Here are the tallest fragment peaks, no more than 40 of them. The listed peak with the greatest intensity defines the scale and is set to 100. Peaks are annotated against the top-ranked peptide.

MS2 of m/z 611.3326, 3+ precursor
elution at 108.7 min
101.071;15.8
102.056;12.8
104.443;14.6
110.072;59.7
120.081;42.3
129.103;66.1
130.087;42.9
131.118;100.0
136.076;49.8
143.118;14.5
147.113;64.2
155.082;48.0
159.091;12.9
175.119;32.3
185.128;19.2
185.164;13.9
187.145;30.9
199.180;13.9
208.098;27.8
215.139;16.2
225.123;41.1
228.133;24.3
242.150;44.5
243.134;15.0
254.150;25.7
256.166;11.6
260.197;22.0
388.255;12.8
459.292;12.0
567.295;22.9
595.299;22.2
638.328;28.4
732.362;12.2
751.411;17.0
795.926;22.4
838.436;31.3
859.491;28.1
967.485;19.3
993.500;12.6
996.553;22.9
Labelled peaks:
mz,ion
101.071,imm(Q)
102.056,imm(E)
110.072,imm(H)
120.081,imm(F)
129.103,y(1)-H2O
130.087,y(1)-NH3
147.113,y(1)
225.123,b(2)-NH3
242.150,b(2)
254.150,int(PGV)
260.197,y(2)
388.255,y(4)
459.292,y(5)
595.299,int(PGVFGH)
795.926,y(16)²⁺
859.491,y(9)
996.553,y(10)
Rank 1: IQPGVFGHHGTLEAGALK
Assignment confidence: fairly high
Also possible: none found
Monoisotopic mass: 1830.9741 Da | Precursor mass error: +1.0 ppm | Intensity explained: 49% | Cleavages seen: 7 of 17 | From protein: Alanine--tRNA ligase (alaS, Q7WHL6) | Position in protein: 524-541 | Organism: Bordetella bronchiseptica | Observed mass: 1830.976 Da

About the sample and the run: This sample is of Bordetella bronchiseptica origin. Sample conditions: material: cells; medium: Stainer-Scholte medium. Cleaved with trypsin. MS instrument: Q Exactive.